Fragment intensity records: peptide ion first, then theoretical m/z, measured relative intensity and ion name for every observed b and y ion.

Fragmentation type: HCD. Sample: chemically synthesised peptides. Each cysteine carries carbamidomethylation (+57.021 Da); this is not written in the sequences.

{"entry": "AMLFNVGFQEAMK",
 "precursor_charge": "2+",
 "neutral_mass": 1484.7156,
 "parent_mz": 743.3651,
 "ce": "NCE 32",
 "mz": [147.113, 203.085, 278.153, 316.169, 349.190, 463.237, 478.233, 512.250, 577.280, 606.292, 676.349, 753.360, 810.381, 909.450, 1023.493, 1170.561, 1283.645],
 "intensity": [80, 749, 90, 340, 140, 30, 130, 20, 30, 120, 50, 150, 999, 310, 460, 350, 130],
 "assignment": ["y1", "b2", "y2", "b3", "y3", "b4", "y4", "y9^2", "b5", "y5", "b6", "y6", "y7", "y8", "y9", "y10", "y11"]}

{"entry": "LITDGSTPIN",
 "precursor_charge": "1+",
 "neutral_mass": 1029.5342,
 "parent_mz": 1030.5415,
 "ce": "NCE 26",
 "mz": [227.175, 246.145, 328.223, 343.198, 443.250, 444.245, 500.271, 531.277, 587.304, 588.299, 688.351, 703.326, 785.404, 804.373, 898.488],
 "intensity": [40, 20, 50, 999, 40, 280, 100, 10, 100, 40, 320, 60, 50, 120, 100],
 "assignment": ["b2", "y2", "b3", "y3", "b4", "y4", "b5", "y5", "b6", "y6", "b7", "y7", "b8", "y8", "b9"]}

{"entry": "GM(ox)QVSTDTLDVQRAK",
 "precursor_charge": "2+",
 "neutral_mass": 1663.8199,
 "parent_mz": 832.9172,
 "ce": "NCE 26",
 "mz": [147.113, 205.064, 333.123, 374.251, 432.191, 502.310, 601.378, 617.325, 666.859, 716.405, 730.889, 735.298, 829.489, 930.537, 949.430, 1045.564, 1064.456, 1146.611, 1233.643, 1332.712],
 "intensity": [48, 95, 476, 143, 428, 143, 380, 95, 143, 238, 476, 143, 48, 428, 48, 238, 143, 285, 999, 190],
 "assignment": ["y1", "b2", "b3", "y3", "b4", "y4", "y5", "y11^2", "y12^2", "y6", "y13^2", "b7", "y7", "y8", "b9", "y9", "b10", "y10", "y11", "y12"]}

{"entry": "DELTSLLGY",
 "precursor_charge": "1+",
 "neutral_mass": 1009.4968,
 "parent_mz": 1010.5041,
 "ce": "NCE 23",
 "mz": [245.077, 352.187, 358.161, 459.209, 465.271, 546.241, 552.303, 653.350, 659.325, 766.435, 772.409, 829.430],
 "intensity": [20, 41, 71, 122, 82, 92, 112, 143, 826, 61, 999, 408],
 "assignment": ["b2", "y3", "b3", "b4", "y4", "b5", "y5", "y6", "b6", "y7", "b7", "b8"]}

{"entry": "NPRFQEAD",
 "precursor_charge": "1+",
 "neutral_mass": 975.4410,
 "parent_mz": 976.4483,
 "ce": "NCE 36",
 "mz": [212.103, 368.204, 515.273, 765.353, 772.374, 843.411, 862.405],
 "intensity": [905, 787, 176, 411, 999, 388, 388],
 "assignment": ["b2", "b3", "b4", "y6", "b6", "b7", "y7"]}

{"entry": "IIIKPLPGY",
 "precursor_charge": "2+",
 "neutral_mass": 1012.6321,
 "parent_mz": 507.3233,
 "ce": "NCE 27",
 "mz": [182.081, 227.175, 336.155, 340.259, 388.276, 394.239, 450.781, 546.292, 565.407, 674.387, 678.491, 787.471, 832.565, 900.555],
 "intensity": [80, 350, 320, 30, 10, 10, 20, 170, 20, 160, 180, 999, 70, 130],
 "assignment": ["y1", "b2", "y3", "b3", "b7^2", "y7^2", "y8^2", "y5", "b5", "y6", "b6", "y7", "b8", "y8"]}

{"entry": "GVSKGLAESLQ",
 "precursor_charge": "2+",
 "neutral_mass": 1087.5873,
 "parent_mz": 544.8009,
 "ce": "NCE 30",
 "mz": [147.076, 157.097, 244.129, 260.160, 347.193, 372.224, 415.224, 429.246, 476.235, 542.330, 547.272, 613.367, 742.409, 829.441, 845.473, 932.505, 942.525],
 "intensity": [999, 50, 20, 170, 40, 10, 30, 20, 20, 90, 20, 70, 110, 200, 10, 70, 180],
 "assignment": ["y1", "b2", "b3", "y2", "y3", "b4", "b9^2", "b5", "y4", "b6", "y5", "b7", "b8", "b9", "y8", "y9", "b10"]}

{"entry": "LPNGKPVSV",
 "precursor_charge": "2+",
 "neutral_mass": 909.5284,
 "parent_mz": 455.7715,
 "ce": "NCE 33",
 "mz": [118.086, 205.118, 211.144, 304.187, 325.187, 399.229, 401.239, 510.303, 529.334, 586.356, 700.399, 706.425, 793.457, 797.452],
 "intensity": [90, 250, 70, 10, 10, 999, 280, 40, 30, 190, 340, 40, 10, 130],
 "assignment": ["y1", "y2", "b2", "y3", "b3", "y8^2", "y4", "b5", "y5", "y6", "y7", "b7", "b8", "y8"]}

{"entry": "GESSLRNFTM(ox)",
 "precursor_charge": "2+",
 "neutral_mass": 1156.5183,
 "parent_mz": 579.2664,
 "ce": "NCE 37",
 "mz": [166.053, 187.071, 267.101, 274.103, 630.321, 684.313, 744.363, 797.397, 884.429, 891.432, 971.461, 992.480],
 "intensity": [999, 330, 200, 50, 90, 100, 160, 90, 90, 100, 190, 100],
 "assignment": ["y1", "b2", "y2", "b3", "b6", "y5", "b7", "y6", "y7", "b8", "y8", "b9"]}

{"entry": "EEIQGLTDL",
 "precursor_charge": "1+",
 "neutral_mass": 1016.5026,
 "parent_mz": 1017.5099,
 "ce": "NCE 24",
 "mz": [247.129, 259.092, 348.177, 372.177, 461.261, 500.235, 518.282, 557.257, 646.341, 670.341, 759.425, 771.388, 886.415],
 "intensity": [10, 110, 60, 140, 30, 320, 190, 430, 649, 999, 270, 539, 470],
 "assignment": ["y2", "b2", "y3", "b3", "y4", "b4", "y5", "b5", "y6", "b6", "y7", "b7", "b8"]}

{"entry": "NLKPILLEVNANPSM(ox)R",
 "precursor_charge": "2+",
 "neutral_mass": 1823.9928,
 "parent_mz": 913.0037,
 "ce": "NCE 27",
 "mz": [175.119, 228.134, 356.229, 453.282, 506.239, 566.366, 620.282, 679.450, 691.319, 735.393, 792.534, 799.440, 805.362, 855.982, 904.431, 921.577, 1020.645, 1033.473, 1134.688, 1146.557, 1205.725, 1259.641, 1319.768, 1372.725, 1469.778, 1597.873],
 "intensity": [20, 220, 80, 30, 100, 60, 40, 90, 40, 100, 50, 290, 100, 20, 60, 30, 30, 150, 20, 150, 20, 120, 40, 30, 999, 20],
 "assignment": ["y1", "b2", "b3", "b4", "y4", "b5", "y5", "b6", "y6", "y13^2", "b7", "y14^2", "y7", "y15^2", "y8", "b8", "b9", "y9", "b10", "y10", "b11", "y11", "b12", "y12", "y13", "y14"]}

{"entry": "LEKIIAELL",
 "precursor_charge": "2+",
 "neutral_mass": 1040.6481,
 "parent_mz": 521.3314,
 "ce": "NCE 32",
 "mz": [132.102, 243.134, 245.186, 371.229, 399.242, 484.313, 597.397, 668.434, 797.477, 799.529, 910.561, 928.571],
 "intensity": [559, 190, 410, 140, 120, 330, 230, 280, 999, 140, 260, 90],
 "assignment": ["y1", "b2", "y2", "b3", "b7^2", "b4", "b5", "b6", "b7", "y7", "b8", "y8"]}

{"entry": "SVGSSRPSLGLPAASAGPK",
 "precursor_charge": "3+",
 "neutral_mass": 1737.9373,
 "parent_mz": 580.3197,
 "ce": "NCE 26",
 "mz": [187.108, 349.695, 464.746, 521.288, 530.293, 601.330, 698.383, 704.899, 748.415, 776.926, 868.489, 928.485, 1041.569],
 "intensity": [100, 370, 30, 40, 30, 30, 330, 20, 40, 999, 10, 110, 150],
 "assignment": ["b2", "y8^2", "b10^2", "b11^2", "y6", "y7", "y8", "y15^2", "y16^2", "y17^2", "y10", "b10", "b11"]}

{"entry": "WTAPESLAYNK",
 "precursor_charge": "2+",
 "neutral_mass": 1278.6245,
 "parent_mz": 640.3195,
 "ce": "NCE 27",
 "mz": [147.113, 261.156, 288.134, 359.171, 424.219, 461.237, 495.256, 496.756, 608.340, 695.372, 824.415, 921.468, 992.505, 1093.552],
 "intensity": [40, 70, 270, 50, 120, 440, 160, 250, 50, 130, 80, 999, 749, 250],
 "assignment": ["y1", "y2", "b2", "b3", "y3", "y8^2", "y4", "y9^2", "y5", "y6", "y7", "y8", "y9", "y10"]}